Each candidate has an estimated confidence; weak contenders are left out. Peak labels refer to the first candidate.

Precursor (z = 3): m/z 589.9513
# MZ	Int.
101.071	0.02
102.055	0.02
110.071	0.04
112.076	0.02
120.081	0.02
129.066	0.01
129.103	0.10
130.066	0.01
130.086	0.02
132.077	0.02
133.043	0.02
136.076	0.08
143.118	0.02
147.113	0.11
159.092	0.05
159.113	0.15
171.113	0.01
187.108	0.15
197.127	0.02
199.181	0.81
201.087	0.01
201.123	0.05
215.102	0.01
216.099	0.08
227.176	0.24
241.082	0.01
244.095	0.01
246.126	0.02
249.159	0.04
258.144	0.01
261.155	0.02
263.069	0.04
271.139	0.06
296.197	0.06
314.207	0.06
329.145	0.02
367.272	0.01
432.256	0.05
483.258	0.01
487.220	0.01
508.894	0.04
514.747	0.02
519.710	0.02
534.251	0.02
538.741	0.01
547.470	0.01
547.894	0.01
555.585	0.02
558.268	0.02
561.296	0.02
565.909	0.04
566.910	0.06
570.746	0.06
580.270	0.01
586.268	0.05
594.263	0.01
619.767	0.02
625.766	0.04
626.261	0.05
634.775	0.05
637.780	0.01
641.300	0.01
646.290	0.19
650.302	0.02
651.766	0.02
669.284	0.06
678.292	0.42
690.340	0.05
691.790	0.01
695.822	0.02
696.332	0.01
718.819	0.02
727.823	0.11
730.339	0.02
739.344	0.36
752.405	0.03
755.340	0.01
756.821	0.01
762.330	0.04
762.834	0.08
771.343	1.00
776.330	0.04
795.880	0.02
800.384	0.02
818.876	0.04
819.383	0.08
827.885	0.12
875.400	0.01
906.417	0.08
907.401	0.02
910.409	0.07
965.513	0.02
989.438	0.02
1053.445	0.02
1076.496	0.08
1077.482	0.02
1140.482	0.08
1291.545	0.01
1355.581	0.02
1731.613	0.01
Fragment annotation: {"y13++": 771.343, "a2": 199.181, "y11++": 678.292, "y13-CH4SO++": 739.344, "b2": 227.176, "y11-CH4SO++": 646.290, "int(SV)": 187.108, "int(SV-CO)": 159.113, "y14++": 827.885, "y12++": 727.823, "y1": 147.113, "y1-H2O": 129.103, "y6": 819.383, "y13-NH3++": 762.834, "y9": 1140.482, "int(SQ)": 216.099, "y7": 906.417, "y11-H2O++": 669.284, "b3-H2O": 296.197, "y9++": 570.746, "b3": 314.207, "int(LS)": 201.123, "y10-NH3++": 626.261, "y3": 432.256, "y5": 690.340, "y10++": 634.775, "y14-H2O++": 818.876, "y10-H2O++": 625.766, "y13-H2O++": 762.330, "y1-NH3": 130.086, "imm. E": 102.055, "y4": 561.296, "y14-CH4SO++": 795.880, "y12-CH4SO++": 695.822, "y11": 1355.581, "y12-H2O++": 718.819, "imm. Q": 101.071, "y8": 1053.445, "y2-NH3++": 130.066, "y2-H2O": 258.144}
Assignment: LLSVSQSM[Oxidation]SEEEREK (0.90)
Modifications: oxidation on M8
Calculated mass: 1766.8356 Da
Mass error: -2.0 ppm
Bond coverage: 13 of 14
Source protein: Selenide, water dikinase 2 (SEPHS2, Q99611)

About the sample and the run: Sample from Homo sapiens. Sample details: material: colorectal tissue, microdissected cells (FFPE); clinical group: normal mucosa. Method used for fragmentation: HCD.